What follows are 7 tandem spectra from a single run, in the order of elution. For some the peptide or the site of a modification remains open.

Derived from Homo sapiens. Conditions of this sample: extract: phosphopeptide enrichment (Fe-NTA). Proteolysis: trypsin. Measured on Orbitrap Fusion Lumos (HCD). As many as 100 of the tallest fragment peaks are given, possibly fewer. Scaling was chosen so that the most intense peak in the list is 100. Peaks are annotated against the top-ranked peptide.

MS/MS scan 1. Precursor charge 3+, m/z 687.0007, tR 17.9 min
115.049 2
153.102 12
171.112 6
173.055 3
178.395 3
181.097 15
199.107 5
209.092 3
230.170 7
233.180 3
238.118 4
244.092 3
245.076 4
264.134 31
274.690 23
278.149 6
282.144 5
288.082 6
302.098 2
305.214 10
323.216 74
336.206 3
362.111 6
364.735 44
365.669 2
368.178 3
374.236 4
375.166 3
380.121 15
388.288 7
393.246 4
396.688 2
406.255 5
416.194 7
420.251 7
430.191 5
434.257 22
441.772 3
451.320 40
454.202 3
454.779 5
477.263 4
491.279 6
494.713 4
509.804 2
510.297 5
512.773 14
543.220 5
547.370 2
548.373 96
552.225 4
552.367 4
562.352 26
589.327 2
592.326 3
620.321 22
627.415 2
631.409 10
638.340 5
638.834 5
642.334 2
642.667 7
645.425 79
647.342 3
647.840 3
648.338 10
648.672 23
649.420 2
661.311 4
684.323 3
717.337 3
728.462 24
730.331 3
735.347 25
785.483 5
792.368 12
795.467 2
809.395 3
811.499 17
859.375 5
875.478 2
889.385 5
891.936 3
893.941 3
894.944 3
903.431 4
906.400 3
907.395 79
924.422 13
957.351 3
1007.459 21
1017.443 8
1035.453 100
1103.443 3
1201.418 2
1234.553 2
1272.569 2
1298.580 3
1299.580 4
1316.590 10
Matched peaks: internal PT-CO (171.112), internal DG (173.055), internal PT-H2O (181.097), internal PT (199.107), internal DQ (244.092), internal ED (245.076), y2²⁺ (274.690), internal DGD (288.082), internal GED (302.098), cleaved tag (305.214), y3²⁺ (323.216), internal PTT[Phospho]-H2O (362.111), y4-H3PO4²⁺ (364.735), internal PTT[Phospho] (380.121), b1 (434.257), y1 (451.320), b2 (491.279), y6²⁺ (512.773), y2 (548.373), a3 (592.326), b3 (620.321), y3-H2O (627.415), y3 (645.425), b4-H2O (717.337), y4-H3PO4 (728.462), b4 (735.347), b5 (792.368), b6-H2O (889.385), b6 (907.395), a7 (1007.459), b7-H2O (1017.443), b7 (1035.453), b10-H3PO4 (1316.590)
Match: [TMTpro]-EGEDGDQPTT[Phospho]PPK[TMTpro]
Assignment confidence: 98%
Observed mass: 2057.980 Da | Order taken from the database: P8-T10

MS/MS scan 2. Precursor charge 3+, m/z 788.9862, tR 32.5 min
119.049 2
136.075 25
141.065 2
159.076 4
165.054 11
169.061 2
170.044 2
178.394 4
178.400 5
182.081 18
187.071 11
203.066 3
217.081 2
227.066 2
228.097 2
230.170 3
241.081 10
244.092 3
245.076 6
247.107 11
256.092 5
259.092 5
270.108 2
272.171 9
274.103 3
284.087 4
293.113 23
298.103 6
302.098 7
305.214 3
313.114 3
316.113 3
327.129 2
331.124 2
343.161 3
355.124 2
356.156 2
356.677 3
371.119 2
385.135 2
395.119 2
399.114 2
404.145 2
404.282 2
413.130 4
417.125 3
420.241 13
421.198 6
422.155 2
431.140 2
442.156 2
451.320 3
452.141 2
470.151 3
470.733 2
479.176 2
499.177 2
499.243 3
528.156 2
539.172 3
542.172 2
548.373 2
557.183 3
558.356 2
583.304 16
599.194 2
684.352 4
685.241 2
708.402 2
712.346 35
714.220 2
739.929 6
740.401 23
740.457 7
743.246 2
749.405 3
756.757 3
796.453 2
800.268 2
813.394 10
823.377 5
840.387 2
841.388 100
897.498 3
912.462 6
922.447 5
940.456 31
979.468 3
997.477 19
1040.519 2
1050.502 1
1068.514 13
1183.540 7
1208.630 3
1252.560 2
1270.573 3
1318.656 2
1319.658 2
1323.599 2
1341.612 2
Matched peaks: immonium Y (136.075), internal SA-H2O (141.065), internal SA (159.076), y1 (182.081), internal AD (187.071), internal DS (203.066), internal ED-CO (217.081), internal ED-H2O (227.066), internal EE[Dehydrated] (241.081), internal GAD (244.092), internal ED (245.076), internal ADS-H2O (256.092), internal EE (259.092), internal ADS (274.103), internal DGE-H2O (284.087), y2 (293.113), internal GEE[Dehydrated] (298.103), internal DGE (302.098), cleaved tag (305.214), internal EGE (316.113), internal GADS (331.124), internal VGAD (343.161), y3-H2O (404.145), internal DGED (417.125), b1 (420.241), y3 (422.155), internal GEDE (431.140), y4 (479.176), b2 (583.304), a3 (684.352), b3 (712.346), a4 (813.394), b4-H2O (823.377), b4 (841.388), a5 (912.462), b5-H2O (922.447), b5 (940.456), b6-H2O (979.468), b6 (997.477), a7 (1040.519), b7-H2O (1050.502), b7 (1068.514), b8 (1183.540), b9-H2O (1252.560), b9 (1270.573), b10-H2O (1323.599), b10 (1341.612)
Match: [TMTpro]-DYEEVGADSADGEDEGEE[Dehydrated]Y
Assignment confidence: 40%
Next best: [TMTpro]-DYEEVGADSADGEDEGE[Dehydrated]EY (30%); [TMTpro]-DYEEVGADSADGE[Dehydrated]DEGEEY (5%); [TMTpro]-DYEEVGADSADGEDE[Dehydrated]GEEY (5%); none of these (20%)
Too few site-determining ions to place the modification firmly.
Observed mass: 2363.937 Da

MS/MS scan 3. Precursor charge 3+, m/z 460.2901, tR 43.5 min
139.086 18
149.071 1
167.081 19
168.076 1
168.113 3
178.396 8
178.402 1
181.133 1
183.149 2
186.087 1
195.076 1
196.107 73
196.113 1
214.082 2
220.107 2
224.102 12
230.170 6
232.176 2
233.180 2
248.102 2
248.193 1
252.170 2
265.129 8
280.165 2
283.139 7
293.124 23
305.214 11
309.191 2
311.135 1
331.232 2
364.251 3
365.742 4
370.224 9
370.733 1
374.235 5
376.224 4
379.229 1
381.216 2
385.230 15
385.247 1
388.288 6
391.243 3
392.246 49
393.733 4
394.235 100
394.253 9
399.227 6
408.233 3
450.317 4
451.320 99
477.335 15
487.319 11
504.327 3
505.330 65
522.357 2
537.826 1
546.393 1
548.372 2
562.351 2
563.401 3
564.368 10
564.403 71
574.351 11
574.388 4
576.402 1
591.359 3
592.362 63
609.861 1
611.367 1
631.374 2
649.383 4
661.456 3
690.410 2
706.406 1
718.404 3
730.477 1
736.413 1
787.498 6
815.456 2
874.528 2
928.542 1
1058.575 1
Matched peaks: internal S[Dehydrated]P-CO (139.086), internal S[Dehydrated]P-H2O (149.071), internal S[Dehydrated]P (167.081), internal SGS[Dehydrated] (214.082), internal GS[Dehydrated]P (224.102), internal S[Dehydrated]PL (280.165), cleaved tag (305.214), internal SGS[Dehydrated]P (311.135), y3²⁺ (331.232), a1 (364.251), y4²⁺ (365.742), y5-H2O²⁺ (385.247), b1 (392.246), y5²⁺ (394.253), y1 (451.320), a2 (477.335), b2-H2O (487.319), b2 (505.330), y2-H2O (546.393), a3 (564.368), y2 (564.403), b3-H2O (574.351), b3 (592.362), b4-H2O (631.374), b4 (649.383), y3 (661.456), a5 (690.410), b5 (718.404), y4 (730.477), y5 (787.498), b6 (815.456), y6 (874.528), b7 (928.542)
Match: [TMTpro]-SLSGS[Dehydrated]PLK[TMTpro]
Assignment confidence: 90%
Observed mass: 1377.848 Da | Order taken from the database: none

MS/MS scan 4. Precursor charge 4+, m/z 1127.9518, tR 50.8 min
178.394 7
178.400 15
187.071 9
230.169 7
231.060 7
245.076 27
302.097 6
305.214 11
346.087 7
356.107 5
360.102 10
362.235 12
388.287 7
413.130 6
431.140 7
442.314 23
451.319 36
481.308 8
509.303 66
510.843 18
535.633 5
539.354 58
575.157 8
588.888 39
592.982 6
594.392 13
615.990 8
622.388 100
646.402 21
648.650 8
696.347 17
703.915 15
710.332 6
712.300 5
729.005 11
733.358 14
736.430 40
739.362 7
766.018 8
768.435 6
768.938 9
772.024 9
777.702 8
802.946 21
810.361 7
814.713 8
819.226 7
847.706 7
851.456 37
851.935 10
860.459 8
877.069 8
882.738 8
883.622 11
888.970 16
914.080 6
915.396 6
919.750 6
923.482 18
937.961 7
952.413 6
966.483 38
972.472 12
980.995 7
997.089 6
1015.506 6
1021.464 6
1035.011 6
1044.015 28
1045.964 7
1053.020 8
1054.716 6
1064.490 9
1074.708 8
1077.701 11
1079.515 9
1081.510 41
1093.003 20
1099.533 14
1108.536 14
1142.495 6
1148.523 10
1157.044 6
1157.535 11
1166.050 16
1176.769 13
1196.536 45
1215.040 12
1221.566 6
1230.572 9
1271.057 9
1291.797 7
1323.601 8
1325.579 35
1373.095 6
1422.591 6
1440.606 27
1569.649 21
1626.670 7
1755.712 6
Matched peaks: internal EG (187.071), internal DD (231.060), internal DE (245.076), internal DEG (302.097), cleaved tag (305.214), internal DDD (346.087), internal DDE (360.102), b1 (362.235), internal EDEG (431.140), y2²⁺ (442.314), y1 (451.319), a2 (481.308), b2 (509.303), y3²⁺ (510.843), y4²⁺ (539.354), y5²⁺ (588.888), a3 (594.392), b3 (622.388), y6²⁺ (646.402), y7²⁺ (703.915), b4 (736.430), y8²⁺ (768.435), y8²⁺+i (768.938), y9-H3PO4²⁺ (802.946), b5 (851.456), y9²⁺ (851.935), y10-H3PO4²⁺ (860.459), y2 (883.622), y11-H3PO4²⁺ (888.970), y11²⁺ (937.961), b6 (966.483), y12-H3PO4²⁺ (972.472), y12²⁺ (1021.464), b7-NH3 (1064.490), y4 (1077.701), b7 (1081.510), y5 (1176.769), b8 (1196.536), y6 (1291.797), b9 (1325.579), b10-H2O (1422.591), b10 (1440.606), b11 (1569.649), b12 (1626.670), b13 (1755.712)
Match: [TMTpro]-GFINDDDDEDEGEEDEGS[Phospho]DS[Phospho]GDS[Phospho]EDDVGHK[TMTpro]K[TMTpro]
Assignment confidence: 85%
Next best: none of these (15%)
Observed mass: 4507.778 Da | Order taken from the database: E14-D19, G21-D22

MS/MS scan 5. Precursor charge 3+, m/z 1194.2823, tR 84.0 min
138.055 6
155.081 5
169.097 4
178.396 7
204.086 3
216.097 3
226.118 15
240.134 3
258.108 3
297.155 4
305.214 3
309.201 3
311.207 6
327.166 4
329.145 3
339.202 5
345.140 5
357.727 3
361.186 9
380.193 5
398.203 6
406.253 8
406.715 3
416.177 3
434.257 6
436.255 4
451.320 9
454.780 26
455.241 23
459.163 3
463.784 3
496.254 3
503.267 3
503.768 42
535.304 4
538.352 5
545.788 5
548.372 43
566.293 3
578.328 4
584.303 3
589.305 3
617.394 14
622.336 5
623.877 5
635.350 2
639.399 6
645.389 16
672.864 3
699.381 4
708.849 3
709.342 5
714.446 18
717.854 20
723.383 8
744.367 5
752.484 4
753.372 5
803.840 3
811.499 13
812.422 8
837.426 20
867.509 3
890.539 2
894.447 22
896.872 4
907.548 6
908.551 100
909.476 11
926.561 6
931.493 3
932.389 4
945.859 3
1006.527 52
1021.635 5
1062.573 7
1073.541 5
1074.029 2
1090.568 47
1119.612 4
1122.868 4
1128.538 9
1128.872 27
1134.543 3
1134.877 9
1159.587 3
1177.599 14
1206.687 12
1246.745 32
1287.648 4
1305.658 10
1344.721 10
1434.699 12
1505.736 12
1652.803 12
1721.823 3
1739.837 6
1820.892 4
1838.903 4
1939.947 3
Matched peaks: internal GP (155.081), internal PA (169.097), internal TN (216.097), internal GPA (226.118), internal PAA (240.134), internal QE (258.108), internal GPAA (297.155), cleaved tag (305.214), y3-H3PO4²⁺ (309.201), internal TGPA (327.166), internal QEA (329.145), internal PGAL (339.202), internal SQE (345.140), y4-H3PO4²⁺ (357.727), y4-NH3²⁺ (398.203), y5-H3PO4²⁺ (406.253), y4²⁺ (406.715), internal SQEA (416.177), b1 (434.257), internal PGALP (436.255), y1 (451.320), y6-H3PO4²⁺ (454.780), y5²⁺ (455.241), internal PPPS[Phospho] (459.163), y6²⁺ (503.768), b2 (535.304), y2 (548.372), y3-H3PO4 (617.394), b3 (622.336), y10-H3PO4²⁺ (623.877), y10²⁺ (672.864), y11-H2O²⁺ (699.381), y4-H3PO4 (714.446), b4 (723.383), y5-H3PO4 (811.499), y4 (812.422), b5 (837.426), b6 (894.447), y6-H3PO4 (908.551), y5 (909.476), y6 (1006.527), y7-H3PO4 (1021.635), a8 (1062.573), b8-NH3 (1073.541), b8 (1090.568), y7 (1119.612), b9-H2O (1159.587), b9 (1177.599), y10-H3PO4 (1246.745), b10-H2O (1287.648), b10 (1305.658), y10 (1344.721), b11 (1434.699), b12 (1505.736), b13 (1652.803), b14-H2O (1721.823), b14 (1739.837), b15-H2O (1820.892), b15 (1838.903), b16 (1939.947)
Match: [TMTpro]-ETSTNGPVSQEAFSVTGPAAPGALPPPS[Phospho]PK[TMTpro] with an M+1 precursor
Assignment confidence: 99%
Observed mass: 3579.825 Da (M+1 peak) | Order taken from the database: P7-V8, G17-A20, P21-A23, P27-S28

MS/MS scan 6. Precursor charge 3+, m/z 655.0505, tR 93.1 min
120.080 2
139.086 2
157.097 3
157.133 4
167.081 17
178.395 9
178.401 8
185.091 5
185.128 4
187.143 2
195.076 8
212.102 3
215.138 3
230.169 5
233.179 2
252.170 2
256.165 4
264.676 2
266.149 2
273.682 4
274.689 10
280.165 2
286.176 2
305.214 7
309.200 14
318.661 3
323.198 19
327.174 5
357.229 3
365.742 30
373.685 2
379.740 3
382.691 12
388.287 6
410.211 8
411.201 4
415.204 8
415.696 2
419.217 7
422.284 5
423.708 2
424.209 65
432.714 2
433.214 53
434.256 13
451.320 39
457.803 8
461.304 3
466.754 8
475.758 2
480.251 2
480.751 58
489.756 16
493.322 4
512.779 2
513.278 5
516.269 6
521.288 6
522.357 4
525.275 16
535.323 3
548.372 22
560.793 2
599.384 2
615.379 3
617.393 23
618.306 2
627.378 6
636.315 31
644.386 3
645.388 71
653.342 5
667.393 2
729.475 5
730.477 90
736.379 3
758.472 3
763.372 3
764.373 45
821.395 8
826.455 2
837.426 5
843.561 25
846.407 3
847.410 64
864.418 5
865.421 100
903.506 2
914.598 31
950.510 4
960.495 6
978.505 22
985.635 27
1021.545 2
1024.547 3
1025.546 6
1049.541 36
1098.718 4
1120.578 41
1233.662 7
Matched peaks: internal S[Dehydrated]P-CO (139.086), internal LA-CO (157.133), internal S[Dehydrated]P (167.081), internal LA (185.128), internal TL-CO (187.143), internal TL (215.138), internal LAA (256.165), y2²⁺ (274.689), internal LS[Dehydrated]P (280.165), internal TLA (286.176), cleaved tag (305.214), y3²⁺ (309.200), y4-NH3²⁺ (357.229), y4²⁺ (365.742), y5²⁺ (422.284), b1 (434.256), y1 (451.320), y6²⁺ (457.803), y7²⁺ (493.322), b2 (521.288), y2 (548.372), y3-H2O (599.384), y3 (617.393), b3-H2O (618.306), b3 (636.315), y4 (730.477), a4 (736.379), b4 (764.373), a5 (837.426), y5 (843.561), b5-H2O (847.410), b5 (865.421), y6 (914.598), a6 (950.510), b6-H2O (960.495), b6 (978.505), y7 (985.635), a7 (1021.545), b7 (1049.541), y8 (1098.718), b8 (1120.578), b9 (1233.662)
Match: [TMTpro]-ESDQTLAALLS[Dehydrated]PK[TMTpro]
Assignment confidence: 90%
Observed mass: 1962.130 Da | Order taken from the database: none

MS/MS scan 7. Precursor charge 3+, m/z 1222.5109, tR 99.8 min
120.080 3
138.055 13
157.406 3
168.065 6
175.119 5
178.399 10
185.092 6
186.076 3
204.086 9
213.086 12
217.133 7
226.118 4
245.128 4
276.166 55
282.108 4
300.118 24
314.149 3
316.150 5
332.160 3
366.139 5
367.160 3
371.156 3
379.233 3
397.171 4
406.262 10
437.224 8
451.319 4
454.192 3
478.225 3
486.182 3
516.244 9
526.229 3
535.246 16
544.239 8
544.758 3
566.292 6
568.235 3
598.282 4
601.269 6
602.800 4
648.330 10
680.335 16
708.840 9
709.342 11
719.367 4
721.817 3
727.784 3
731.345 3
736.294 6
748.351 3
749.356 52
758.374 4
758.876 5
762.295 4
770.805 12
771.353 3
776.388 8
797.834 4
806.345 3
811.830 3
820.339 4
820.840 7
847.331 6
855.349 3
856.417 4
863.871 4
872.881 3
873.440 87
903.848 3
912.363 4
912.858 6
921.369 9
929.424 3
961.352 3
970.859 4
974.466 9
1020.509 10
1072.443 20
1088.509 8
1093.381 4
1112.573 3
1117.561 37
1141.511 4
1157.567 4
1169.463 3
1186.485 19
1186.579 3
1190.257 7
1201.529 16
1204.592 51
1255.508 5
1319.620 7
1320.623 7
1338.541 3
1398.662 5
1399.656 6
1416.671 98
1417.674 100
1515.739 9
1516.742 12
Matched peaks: immonium F (120.080), y1 (175.119), internal SP (185.092), internal PD (213.086), internal PF-CO (217.133), internal PQ (226.118), internal PF (245.128), y2 (276.166), internal PDS-H2O (282.108), internal PDS (300.118), internal SPF-H2O (314.149), internal SPF (332.160), internal PDSP (397.171), b1 (406.262), y9²⁺ (437.224), y4 (478.225), y5 (535.246), internal PDSPF (544.239), b2 (566.292), y12²⁺ (602.800), y6 (648.330), b3 (680.335), y14²⁺ (708.840), y14²⁺+i (709.342), y7 (719.367), b4-H3PO4 (749.356), y15²⁺ (758.374), y15²⁺+i (758.876), y8 (776.388), b4 (847.331), y9-NH3 (856.417), y9 (873.440), b6-H3PO4 (974.466), y10 (1020.509), b6 (1072.443), b7-H3PO4 (1088.509), y11 (1117.561), b7-NH3 (1169.463), b7 (1186.485), y12-H2O (1186.579), y12 (1204.592), b8-H3PO4 (1255.508), y13 (1319.620), y13+i (1320.623), y14-H2O (1398.662), y14-NH3 (1399.656), y14 (1416.671), y14+i (1417.674), y15 (1515.739), y15+i (1516.742)
Match: [TMTpro]-TC[Carbamidomethyl]NS[Phospho]PQNS[Phospho]TDSVS[Phospho]DIVPDSPFPGALGSDTR
Assignment confidence: 45%
Next best: [TMTpro]-TC[Carbamidomethyl]NS[Phospho]PQNS[Phospho]TDS[Phospho]VSDIVPDSPFPGALGSDTR (35%); [TMTpro]-TC[Carbamidomethyl]NS[Phospho]PQNST[Phospho]DSVS[Phospho]DIVPDSPFPGALGSDTR (10%); [TMTpro]-TC[Carbamidomethyl]NS[Phospho]PQNST[Phospho]DS[Phospho]VSDIVPDSPFPGALGSDTR (5%)
Too few site-determining ions to place the modification firmly.
Observed mass: 3664.511 Da